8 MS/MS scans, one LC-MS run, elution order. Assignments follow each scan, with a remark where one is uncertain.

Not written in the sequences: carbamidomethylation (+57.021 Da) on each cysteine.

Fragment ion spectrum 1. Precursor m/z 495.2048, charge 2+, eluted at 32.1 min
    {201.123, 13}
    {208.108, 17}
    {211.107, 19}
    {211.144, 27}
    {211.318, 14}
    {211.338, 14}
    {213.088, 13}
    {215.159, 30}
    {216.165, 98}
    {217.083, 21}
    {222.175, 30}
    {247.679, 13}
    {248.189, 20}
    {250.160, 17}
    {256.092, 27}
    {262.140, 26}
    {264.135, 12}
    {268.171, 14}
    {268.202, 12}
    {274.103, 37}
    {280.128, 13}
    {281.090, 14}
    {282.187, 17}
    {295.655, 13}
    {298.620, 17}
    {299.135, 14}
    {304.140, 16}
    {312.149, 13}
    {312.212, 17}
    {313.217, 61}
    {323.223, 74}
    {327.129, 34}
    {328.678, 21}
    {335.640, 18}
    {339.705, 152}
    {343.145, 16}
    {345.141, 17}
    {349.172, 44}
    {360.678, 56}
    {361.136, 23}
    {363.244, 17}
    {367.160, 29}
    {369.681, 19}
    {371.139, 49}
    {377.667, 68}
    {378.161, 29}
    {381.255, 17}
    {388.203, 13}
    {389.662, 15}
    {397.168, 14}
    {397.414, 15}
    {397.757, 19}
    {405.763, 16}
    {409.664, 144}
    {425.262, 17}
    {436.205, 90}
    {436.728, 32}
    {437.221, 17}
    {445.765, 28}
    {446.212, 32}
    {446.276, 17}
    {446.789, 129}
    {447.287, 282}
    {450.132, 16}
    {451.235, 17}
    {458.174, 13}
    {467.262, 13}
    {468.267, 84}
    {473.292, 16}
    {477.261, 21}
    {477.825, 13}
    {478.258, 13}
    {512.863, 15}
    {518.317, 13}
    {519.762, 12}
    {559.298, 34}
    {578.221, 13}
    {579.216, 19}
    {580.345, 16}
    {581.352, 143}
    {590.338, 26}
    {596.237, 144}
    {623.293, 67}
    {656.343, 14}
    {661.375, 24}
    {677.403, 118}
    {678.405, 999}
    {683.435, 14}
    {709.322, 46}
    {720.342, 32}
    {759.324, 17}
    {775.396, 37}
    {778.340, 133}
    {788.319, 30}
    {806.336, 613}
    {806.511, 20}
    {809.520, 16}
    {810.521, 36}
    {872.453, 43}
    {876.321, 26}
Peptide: IS(+79.97)ICSSDK
Match confidence: 90%
Alternatives: nothing close
Monoisotopic mass: 988.3937 Da
Precursor mass error: +1.4 ppm
Protein's organism: Homo sapiens
Assignments:
262.140  y2
281.090  b2
298.620  y5++
349.172  y3
436.205  y4
446.212  precursor-H3PO4++
578.221  y5-H2O
579.216  y5-NH3
596.237  y5
709.322  y6
778.340  y7-H3PO4
876.321  y7

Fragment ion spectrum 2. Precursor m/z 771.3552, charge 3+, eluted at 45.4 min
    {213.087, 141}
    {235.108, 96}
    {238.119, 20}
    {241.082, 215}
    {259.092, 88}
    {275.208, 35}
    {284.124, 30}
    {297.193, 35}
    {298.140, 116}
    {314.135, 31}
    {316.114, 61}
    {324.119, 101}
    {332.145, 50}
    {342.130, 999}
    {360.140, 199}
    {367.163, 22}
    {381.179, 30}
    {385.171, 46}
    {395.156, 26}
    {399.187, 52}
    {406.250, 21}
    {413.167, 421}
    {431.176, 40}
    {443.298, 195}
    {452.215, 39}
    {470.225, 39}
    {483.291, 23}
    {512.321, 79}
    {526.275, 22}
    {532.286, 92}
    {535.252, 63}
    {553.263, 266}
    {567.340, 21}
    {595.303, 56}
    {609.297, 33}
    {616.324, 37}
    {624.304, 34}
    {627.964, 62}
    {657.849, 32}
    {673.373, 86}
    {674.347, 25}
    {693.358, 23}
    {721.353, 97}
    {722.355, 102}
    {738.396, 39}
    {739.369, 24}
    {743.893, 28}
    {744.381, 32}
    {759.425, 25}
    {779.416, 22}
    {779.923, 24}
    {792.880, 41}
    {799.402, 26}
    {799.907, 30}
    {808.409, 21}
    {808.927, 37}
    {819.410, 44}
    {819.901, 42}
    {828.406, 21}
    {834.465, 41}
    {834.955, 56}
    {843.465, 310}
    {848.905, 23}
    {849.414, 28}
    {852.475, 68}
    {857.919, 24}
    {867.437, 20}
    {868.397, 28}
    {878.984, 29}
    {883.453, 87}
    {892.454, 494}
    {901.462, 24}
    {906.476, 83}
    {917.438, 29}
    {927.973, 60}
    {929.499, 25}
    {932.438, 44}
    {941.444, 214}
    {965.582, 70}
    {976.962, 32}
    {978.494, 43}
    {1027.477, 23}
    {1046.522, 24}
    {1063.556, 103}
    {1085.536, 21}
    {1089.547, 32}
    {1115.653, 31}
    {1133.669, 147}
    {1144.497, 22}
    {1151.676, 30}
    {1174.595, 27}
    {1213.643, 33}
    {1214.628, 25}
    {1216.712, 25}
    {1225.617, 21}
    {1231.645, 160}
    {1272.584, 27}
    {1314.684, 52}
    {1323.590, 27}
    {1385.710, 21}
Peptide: (+42.01)-SETAPAETAT(+79.97)PAPVEKS(+79.97)PAKK
Match confidence: 99%
Alternatives: nothing close
Monoisotopic mass: 2311.0386 Da
Precursor mass error: +2.2 ppm
Protein's organism: Homo sapiens
Assignments:
241.082  b2-H2O
259.092  b2
275.208  y2
297.193  internal PAK
298.140  internal PAE
332.145  a3
342.130  b3-H2O
360.140  b3
399.187  internal ETAP
413.167  b4-H2O
431.176  b4
443.298  y4
470.225  internal PAETA
483.291  y9-H3PO4++
512.321  y5-H3PO4
532.286  y9++
567.340  y11-H3PO4++
616.324  y11++
657.849  y12-H3PO4++
693.358  y13-H3PO4++
738.396  y6
743.893  y14-H3PO4++
792.880  y14++
808.409  y15-H3PO4++
849.414  y7-H2O
867.437  y7
892.454  y17-H3PO4++
927.973  y18-H3PO4++
932.438  y17-H2O++
941.444  y17++
965.582  y9-H3PO4
976.962  y18++
978.494  y19-H3PO4++
1027.477  y19++
1046.522  y9-NH3
1063.556  y9
1133.669  y11-H3PO4
1213.643  y11-H2O
1214.628  y11-NH3
1231.645  y11
1314.684  y12-H3PO4
1385.710  y13-H3PO4

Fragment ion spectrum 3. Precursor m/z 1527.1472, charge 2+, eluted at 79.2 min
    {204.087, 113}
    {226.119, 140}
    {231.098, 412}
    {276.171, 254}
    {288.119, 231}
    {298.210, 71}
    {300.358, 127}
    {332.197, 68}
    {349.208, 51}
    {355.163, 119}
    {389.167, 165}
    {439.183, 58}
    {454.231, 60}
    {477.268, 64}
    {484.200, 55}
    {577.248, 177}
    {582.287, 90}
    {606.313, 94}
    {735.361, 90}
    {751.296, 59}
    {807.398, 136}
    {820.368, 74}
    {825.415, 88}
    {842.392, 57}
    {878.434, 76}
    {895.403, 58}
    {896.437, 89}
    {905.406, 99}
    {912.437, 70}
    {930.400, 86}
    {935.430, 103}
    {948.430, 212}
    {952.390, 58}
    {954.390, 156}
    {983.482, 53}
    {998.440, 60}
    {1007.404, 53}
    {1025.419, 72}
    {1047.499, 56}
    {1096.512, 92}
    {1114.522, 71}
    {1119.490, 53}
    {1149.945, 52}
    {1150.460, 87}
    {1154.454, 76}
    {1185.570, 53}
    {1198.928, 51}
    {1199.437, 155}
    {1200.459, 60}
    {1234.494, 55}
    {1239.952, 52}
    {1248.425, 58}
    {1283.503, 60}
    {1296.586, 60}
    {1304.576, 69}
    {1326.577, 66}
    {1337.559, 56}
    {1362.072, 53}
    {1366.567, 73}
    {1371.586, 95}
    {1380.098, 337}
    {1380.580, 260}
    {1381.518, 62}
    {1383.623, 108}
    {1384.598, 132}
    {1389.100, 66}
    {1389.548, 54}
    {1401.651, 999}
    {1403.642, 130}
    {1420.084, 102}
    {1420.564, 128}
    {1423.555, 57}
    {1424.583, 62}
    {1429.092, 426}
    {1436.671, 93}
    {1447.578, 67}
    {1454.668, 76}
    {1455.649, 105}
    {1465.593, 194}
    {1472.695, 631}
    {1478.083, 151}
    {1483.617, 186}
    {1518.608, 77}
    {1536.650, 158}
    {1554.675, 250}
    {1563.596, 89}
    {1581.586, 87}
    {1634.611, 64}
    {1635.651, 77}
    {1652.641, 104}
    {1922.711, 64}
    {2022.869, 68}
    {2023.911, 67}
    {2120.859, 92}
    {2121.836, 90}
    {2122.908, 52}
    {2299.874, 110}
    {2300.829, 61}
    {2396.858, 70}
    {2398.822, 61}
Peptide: GQAEEES(+79.97)PSQEETVAPGEAVQGSVSTTGPD
Match confidence: 55%
Alternatives: GQAEEESPS(+79.97)QEETVAPGEAVQGSVSTTGPD (25%)
Protein's organism: Homo sapiens
Assignments under the best match:
226.119  internal APG
231.098  y2
288.119  y3
355.163  internal APGE
389.167  y4
454.231  internal PGEAV
577.248  y6
582.287  internal PGEAVQ
820.368  y9
948.430  y10
1025.419  b10-H3PO4
1047.499  y11
1154.454  b11-H3PO4
1283.503  b12-H3PO4
1383.623  y15-H2O
1401.651  y15
1454.668  y16-H2O
1455.649  y16-NH3
1472.695  y16
1483.617  b14-H3PO4
1554.675  b15-H3PO4
1563.596  b14-H2O
1581.586  b14
1634.611  b15-H2O
1652.641  b15

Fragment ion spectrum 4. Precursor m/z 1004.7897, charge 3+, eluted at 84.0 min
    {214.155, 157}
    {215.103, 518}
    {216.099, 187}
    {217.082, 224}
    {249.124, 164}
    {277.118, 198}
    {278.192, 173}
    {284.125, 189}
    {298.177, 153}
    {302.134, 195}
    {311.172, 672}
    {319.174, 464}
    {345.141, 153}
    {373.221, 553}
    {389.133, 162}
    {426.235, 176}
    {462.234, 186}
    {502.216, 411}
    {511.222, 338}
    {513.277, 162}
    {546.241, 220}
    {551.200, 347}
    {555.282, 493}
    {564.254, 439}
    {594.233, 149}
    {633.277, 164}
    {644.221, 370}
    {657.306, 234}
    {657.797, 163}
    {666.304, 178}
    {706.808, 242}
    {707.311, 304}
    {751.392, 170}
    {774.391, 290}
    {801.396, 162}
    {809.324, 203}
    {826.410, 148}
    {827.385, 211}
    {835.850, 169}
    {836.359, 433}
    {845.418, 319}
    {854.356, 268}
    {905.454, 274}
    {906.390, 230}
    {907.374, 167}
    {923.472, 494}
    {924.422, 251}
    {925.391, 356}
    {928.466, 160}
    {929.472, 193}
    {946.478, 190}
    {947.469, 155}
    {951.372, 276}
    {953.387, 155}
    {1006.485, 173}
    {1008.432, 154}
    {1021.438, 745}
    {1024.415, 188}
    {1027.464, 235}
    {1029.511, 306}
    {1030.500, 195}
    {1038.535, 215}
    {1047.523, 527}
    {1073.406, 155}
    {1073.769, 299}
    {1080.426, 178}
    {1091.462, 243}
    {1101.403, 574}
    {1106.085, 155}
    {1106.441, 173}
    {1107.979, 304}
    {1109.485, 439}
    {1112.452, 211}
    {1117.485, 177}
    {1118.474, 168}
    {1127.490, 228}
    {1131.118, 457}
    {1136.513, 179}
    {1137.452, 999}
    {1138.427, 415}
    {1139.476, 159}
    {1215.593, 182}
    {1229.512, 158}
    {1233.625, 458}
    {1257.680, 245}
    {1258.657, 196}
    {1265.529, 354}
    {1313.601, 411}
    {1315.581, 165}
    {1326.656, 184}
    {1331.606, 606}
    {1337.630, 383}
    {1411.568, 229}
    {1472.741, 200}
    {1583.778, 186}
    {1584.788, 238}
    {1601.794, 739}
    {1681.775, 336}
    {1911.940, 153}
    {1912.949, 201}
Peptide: HGGS(+79.97)PQPLATTPLSQEPVNPPSEAS(+79.97)PTR
Match confidence: 80%
Alternatives: nothing close
Assignments:
298.177  internal PLS
311.172  internal PVN
345.141  internal SQE
373.221  y3
426.235  internal PLSQ
462.234  y9-H3PO4++
502.216  y9-H2O++
511.222  y9++
513.277  y5-H3PO4
546.241  b6-H3PO4
555.282  internal PLSQE
564.254  b11++
594.233  y5-NH3
644.221  b6
657.306  y12-H2O++
657.797  y12-NH3++
666.304  y12++
809.324  y7-H2O
826.410  y8-H3PO4
836.359  b8-H2O
854.356  b8
907.374  b9-H2O
923.472  y9-H3PO4
925.391  b9
928.466  b10-H3PO4
947.469  b19-H3PO4++
1008.432  b10-H2O
1021.438  y9
1029.511  b11-H3PO4
1109.485  b11-H2O
1117.485  y10-H2O
1127.490  b11
1233.625  y12-H3PO4
1313.601  y12-H2O
1331.606  y12
1337.630  b13
1583.778  b16-H3PO4
1584.788  b16-H3PO4 M+1
1681.775  b16

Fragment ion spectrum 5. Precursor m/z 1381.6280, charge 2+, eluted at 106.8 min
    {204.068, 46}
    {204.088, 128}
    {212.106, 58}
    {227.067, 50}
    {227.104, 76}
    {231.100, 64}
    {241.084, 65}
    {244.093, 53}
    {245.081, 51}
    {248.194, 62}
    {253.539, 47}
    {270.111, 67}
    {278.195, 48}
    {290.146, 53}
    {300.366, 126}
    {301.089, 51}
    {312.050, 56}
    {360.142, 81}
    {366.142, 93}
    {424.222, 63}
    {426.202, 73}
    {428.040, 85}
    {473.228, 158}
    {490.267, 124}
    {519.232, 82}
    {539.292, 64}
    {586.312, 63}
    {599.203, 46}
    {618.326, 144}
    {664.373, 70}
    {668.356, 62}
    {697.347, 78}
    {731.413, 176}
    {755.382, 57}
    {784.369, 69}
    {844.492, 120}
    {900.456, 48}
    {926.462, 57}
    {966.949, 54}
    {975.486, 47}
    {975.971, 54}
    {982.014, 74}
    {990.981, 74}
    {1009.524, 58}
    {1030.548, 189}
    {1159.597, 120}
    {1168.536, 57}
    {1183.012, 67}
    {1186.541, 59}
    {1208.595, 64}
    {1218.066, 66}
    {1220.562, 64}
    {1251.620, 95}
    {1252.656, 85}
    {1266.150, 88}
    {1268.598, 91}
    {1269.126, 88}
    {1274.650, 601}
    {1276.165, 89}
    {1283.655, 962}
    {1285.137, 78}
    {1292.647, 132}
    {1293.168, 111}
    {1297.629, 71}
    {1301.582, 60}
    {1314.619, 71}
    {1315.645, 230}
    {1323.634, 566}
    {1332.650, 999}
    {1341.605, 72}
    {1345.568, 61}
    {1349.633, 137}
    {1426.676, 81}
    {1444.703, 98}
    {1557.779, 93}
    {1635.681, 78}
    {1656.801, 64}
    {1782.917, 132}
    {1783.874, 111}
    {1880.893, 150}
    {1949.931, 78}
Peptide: TEELIES(+79.97)PKLESS(+79.97)EGEIIQTVDR
Match confidence: 70%
Alternatives: TEELIES(+79.97)PKLES(+79.97)SEGEIIQTVDR (25%)
Protein's organism: Homo sapiens
Assignments under the best match:
231.100  b2
290.146  y2
360.142  b3
473.228  b4
490.267  y4
586.312  b5
618.326  y5
697.347  b6-H2O
731.413  y6
784.369  b7-H3PO4
844.492  y7
975.486  y17-H3PO4++
1009.524  b9-H3PO4
1030.548  y9
1159.597  y10
1220.562  b10
1315.645  y12-H3PO4
1332.650  precursor-H3PO4++
1349.633  b11
1444.703  y13-H3PO4
1557.779  y14-H3PO4
1782.917  y16-H3PO4
1783.874  y15
1880.893  y16
1949.931  y17-H3PO4

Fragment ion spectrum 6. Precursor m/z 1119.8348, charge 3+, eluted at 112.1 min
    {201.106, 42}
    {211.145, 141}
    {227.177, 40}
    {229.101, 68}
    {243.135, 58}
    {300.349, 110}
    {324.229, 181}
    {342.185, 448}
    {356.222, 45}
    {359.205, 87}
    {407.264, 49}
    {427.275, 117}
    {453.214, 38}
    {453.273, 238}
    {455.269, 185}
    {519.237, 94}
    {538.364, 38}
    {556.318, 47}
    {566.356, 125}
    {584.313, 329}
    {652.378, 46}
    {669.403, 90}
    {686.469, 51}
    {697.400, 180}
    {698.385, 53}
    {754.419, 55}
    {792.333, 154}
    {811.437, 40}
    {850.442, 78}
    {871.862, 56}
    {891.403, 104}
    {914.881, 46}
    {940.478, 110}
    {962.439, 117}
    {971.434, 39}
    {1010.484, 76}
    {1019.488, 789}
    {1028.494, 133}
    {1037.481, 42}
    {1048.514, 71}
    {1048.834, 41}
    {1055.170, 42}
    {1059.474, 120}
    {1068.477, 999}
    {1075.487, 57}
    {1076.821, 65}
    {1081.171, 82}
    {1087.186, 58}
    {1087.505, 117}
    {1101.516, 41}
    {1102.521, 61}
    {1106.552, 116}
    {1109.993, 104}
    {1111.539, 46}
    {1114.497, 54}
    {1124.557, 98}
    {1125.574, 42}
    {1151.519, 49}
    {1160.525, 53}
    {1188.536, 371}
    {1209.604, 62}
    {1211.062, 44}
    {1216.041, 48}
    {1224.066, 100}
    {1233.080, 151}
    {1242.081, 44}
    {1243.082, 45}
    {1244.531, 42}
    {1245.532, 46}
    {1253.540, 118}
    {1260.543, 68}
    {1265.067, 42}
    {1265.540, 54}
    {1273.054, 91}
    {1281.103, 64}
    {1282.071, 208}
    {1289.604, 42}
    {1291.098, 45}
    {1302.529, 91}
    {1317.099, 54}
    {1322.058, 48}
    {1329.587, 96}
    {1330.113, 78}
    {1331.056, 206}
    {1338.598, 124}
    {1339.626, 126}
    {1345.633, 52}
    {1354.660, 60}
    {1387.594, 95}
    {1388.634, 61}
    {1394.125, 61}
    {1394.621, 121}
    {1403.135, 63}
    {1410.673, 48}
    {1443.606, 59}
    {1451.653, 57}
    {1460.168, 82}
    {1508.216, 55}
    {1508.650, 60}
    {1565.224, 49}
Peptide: MPLLELGGETT(+79.97)PPLSTERS(+79.97)PEAVGSECPSR
Match confidence: 65%
Alternatives: MPLLELGGETT(+79.97)PPLS(+79.97)TERSPEAVGSECPSR (20%); MPLLELGGETT(+79.97)PPLST(+79.97)ERSPEAVGSECPSR (10%)
Protein's organism: Homo sapiens
Assignments under the best match:
201.106  a2
211.145  internal PL
227.177  internal LL
229.101  b2
243.135  internal LE
324.229  internal PLL
342.185  b3
356.222  internal LLE
359.205  y3
427.275  a4
453.273  internal PLLE
455.269  b4
519.237  y4
556.318  a5
566.356  internal PLLEL
584.313  b5
669.403  a6
697.400  b6
754.419  b7
792.333  y7
811.437  b8
891.403  y8
914.881  y16++
940.478  b9
962.439  y9
971.434  y17++
1019.488  y19-H3PO4++
1059.474  y19-H2O++
1068.477  y19++
1087.186  precursor-H3PO4+++
1109.993  y20-H3PO4++
1124.557  b11-H3PO4
1160.525  y21-H3PO4++
1188.536  y11
1253.540  y23-H3PO4++
1282.071  y24-H3PO4++
1302.529  y23++
1322.058  y24-H2O++
1331.056  y24++
1338.598  y25-H3PO4++
1387.594  y25++
1403.135  y26-H3PO4++
1443.606  y26-NH3++
1508.650  y27++

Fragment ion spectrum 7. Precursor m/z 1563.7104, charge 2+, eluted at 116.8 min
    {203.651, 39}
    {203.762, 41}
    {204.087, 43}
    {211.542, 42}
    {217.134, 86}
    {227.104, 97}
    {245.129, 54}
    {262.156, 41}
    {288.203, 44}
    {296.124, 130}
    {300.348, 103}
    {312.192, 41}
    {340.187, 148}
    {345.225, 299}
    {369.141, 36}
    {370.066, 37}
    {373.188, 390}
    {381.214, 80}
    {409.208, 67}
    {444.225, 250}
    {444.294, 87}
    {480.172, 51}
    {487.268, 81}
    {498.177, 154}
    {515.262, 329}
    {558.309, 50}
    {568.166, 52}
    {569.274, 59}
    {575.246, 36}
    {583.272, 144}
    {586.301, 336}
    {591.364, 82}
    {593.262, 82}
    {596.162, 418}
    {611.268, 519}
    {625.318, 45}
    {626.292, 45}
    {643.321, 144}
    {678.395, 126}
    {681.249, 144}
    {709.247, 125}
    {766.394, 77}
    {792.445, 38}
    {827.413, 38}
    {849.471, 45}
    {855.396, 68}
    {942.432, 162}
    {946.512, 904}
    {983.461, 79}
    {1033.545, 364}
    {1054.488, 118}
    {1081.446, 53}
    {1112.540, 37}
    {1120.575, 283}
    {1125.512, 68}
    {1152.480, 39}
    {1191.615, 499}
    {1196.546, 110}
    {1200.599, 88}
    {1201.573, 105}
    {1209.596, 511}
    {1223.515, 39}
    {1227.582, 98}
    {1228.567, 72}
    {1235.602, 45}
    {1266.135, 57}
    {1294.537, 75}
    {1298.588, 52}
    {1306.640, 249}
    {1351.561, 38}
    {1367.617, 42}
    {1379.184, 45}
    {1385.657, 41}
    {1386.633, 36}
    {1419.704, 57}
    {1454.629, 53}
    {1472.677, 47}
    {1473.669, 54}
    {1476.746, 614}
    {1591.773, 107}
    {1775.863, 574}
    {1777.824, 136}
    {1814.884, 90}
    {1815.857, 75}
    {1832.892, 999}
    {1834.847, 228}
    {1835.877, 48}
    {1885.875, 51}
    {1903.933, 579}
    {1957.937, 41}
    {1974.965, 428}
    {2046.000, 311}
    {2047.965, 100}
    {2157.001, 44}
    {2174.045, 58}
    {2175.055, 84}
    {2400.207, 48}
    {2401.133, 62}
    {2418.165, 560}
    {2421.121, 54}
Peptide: SDS(+79.97)PEIPFQAAAGPSDGLDASSPGNSFVGLR
Match confidence: 70%
Alternatives: S(+79.97)DSPEIPFQAAAGPSDGLDASSPGNSFVGLR (30%)
Protein's organism: Homo sapiens
Assignments under the best match:
217.134  internal PF-CO
227.104  internal PE
245.129  internal PF
288.203  y2
340.187  internal PEI
345.225  y3
369.141  b4-H3PO4
370.066  b3
373.188  internal PFQ
444.225  internal PFQA
444.294  y4
515.262  internal PFQAA
568.166  a5
586.301  internal PFQAAA
591.364  y5
596.162  b5
611.268  b6-H3PO4
678.395  y6
681.249  a6
709.247  b6
792.445  y7
855.396  b8-H3PO4
946.512  y9
983.461  b9-H3PO4
1033.545  y10
1054.488  b10-H3PO4
1120.575  y11
1125.512  b11-H3PO4
1191.615  y12
1200.599  y25-H2O++
1209.596  y25++
1223.515  b11
1266.135  y26++
1294.537  b12
1306.640  y13
1351.561  b13
1379.184  y28++
1476.746  y15
1591.773  y16
1775.863  y18
1814.884  y19-H2O
1815.857  y19-NH3
1832.892  y19
1903.933  y20
1957.937  y21-NH3
1974.965  y21
2046.000  y22
2174.045  y23
2175.055  y23 M+1
2401.133  y25-NH3
2418.165  y25

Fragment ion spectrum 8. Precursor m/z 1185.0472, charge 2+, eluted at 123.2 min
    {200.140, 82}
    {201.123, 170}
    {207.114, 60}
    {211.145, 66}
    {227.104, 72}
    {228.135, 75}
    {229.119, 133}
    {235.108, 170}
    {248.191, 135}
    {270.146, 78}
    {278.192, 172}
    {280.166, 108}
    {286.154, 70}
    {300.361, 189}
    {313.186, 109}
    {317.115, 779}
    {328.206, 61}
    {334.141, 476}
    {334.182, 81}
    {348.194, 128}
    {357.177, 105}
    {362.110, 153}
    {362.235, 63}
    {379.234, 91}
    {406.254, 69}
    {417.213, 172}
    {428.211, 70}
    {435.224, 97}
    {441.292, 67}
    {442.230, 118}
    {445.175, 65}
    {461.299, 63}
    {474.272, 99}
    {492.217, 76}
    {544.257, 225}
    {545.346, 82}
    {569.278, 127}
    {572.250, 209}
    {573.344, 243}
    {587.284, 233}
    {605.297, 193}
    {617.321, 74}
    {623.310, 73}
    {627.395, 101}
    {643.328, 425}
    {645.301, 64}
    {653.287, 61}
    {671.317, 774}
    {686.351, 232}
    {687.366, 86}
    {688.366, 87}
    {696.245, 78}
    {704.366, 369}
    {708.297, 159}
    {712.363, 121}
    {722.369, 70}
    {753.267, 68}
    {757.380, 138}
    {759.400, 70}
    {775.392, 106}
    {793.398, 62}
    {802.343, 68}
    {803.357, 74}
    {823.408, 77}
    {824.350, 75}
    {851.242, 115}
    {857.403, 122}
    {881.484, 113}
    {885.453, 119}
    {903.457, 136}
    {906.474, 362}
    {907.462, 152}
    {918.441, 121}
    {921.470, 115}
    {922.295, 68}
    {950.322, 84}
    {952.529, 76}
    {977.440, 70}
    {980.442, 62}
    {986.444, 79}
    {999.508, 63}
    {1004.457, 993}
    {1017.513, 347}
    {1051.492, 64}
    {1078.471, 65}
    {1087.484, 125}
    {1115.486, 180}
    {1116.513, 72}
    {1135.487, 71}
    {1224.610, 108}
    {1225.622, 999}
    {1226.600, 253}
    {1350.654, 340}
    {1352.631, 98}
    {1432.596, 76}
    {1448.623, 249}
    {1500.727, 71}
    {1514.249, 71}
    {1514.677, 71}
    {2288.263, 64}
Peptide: SFISSTVAQPSEMPPS(+79.97)PLVWE
Match confidence: 99%
Alternatives: nothing close
Monoisotopic mass: 2368.0698 Da
Precursor mass error: +4.2 ppm
Protein's organism: Homo sapiens
Assignments:
207.114  a2
235.108  b2
334.141  y2
348.194  b3
362.110  internal PPS(+79.97)
417.213  b4-H2O
435.224  b4
445.175  internal PSEM
572.250  internal PPS(+79.97)PL
605.297  b6-H2O
623.310  b6
671.317  internal PPS(+79.97)PLV
704.366  b7-H2O
712.363  y6-H3PO4
722.369  b7
775.392  b8-H2O
793.398  b8
903.457  b9-H2O
906.474  y8-H3PO4
921.470  b9
986.444  y8-H2O
1004.457  y8
1135.487  y9
1350.654  y12-H3PO4
1448.623  y12

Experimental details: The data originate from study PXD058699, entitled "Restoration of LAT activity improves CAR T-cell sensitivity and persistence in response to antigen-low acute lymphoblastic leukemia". Origin (species): Homo sapiens. The sample: strain: Jurkat (CD22BBz CAR clone) co-incubated with NALM6; material: cells; time: 15 min co-incubation; extract: phosphopeptides (TiO2 and Fe-NTA enrichment); fraction: high pH fraction 6. The enzyme used for digestion was trypsin. Instrument and fragmentation method: Q Exactive HF-X, HCD.